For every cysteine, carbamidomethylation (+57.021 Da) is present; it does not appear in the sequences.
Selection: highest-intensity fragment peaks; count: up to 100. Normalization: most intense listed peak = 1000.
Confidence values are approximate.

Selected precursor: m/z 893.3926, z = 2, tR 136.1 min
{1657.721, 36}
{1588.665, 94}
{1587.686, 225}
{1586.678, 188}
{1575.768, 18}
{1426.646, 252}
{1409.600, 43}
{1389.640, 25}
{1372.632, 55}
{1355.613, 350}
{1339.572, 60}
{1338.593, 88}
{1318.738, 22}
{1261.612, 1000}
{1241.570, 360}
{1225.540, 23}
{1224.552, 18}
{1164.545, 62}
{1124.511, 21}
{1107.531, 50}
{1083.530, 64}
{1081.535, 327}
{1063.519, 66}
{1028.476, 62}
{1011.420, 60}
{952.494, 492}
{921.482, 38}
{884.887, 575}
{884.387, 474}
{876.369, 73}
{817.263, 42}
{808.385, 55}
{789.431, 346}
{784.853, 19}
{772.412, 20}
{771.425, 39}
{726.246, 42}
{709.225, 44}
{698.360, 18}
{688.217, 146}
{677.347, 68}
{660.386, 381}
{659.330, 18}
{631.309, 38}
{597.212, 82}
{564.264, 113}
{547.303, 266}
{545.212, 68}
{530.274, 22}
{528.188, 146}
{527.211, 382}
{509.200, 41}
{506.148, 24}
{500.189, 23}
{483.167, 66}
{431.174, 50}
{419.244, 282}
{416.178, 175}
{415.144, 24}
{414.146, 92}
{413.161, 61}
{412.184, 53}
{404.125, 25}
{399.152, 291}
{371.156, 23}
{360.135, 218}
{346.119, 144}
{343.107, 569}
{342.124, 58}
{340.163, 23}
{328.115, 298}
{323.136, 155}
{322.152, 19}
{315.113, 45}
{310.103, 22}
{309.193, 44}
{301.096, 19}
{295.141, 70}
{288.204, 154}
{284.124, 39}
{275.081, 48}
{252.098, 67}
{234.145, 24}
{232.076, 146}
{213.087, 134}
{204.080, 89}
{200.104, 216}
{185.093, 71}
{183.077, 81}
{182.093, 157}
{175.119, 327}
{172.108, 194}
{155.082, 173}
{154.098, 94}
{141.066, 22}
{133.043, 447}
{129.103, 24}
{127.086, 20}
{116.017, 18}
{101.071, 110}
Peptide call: QACANCEYELQMLR
Assignment confidence: 99%
Theoretical neutral mass: 1784.7644 Da
Mass error: +3.5 ppm
Explained intensity: 64%
Neutral mass: 1784.771 Da
Peak identities:
101.071	a(1)
133.043	immonium C(cam)
172.108	a(2)
175.119	y(1)
182.093	b(2)-18
183.077	b(2)-17
200.104	b(2)
204.080	int. AC-28
232.076	int. AC
275.081	int. NC
288.204	y(2)
342.124	b(3)-18
343.107	b(3)-17
346.119	int. CAN
360.135	b(3)
404.125	int. NCE
413.161	b(4)-18
414.146	b(4)-17
419.244	y(3)
431.174	b(4)
506.148	int. CANC
528.188	b(5)-17
530.274	y(4)-17
545.212	b(5)
547.303	y(4)
660.386	y(5)
688.217	b(6)-17
771.425	y(6)-18
789.431	y(6)
817.263	b(7)-17
884.387	precursor-18^2
884.887	precursor-18^2 13C
952.494	y(7)
1063.519	y(8)-18
1081.535	y(8)
1224.552	y(9)-17
1241.570	y(9)
1338.593	y(10)-17
1355.613	y(10)
1426.646	y(11)
1586.678	y(12)
1587.686	y(12) 13C
1657.721	y(13)

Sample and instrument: The sample is from Homo sapiens. Conditions of this sample: material: cell line. Enzymatic digestion was performed using trypsin. Fragmentation technique: HCD.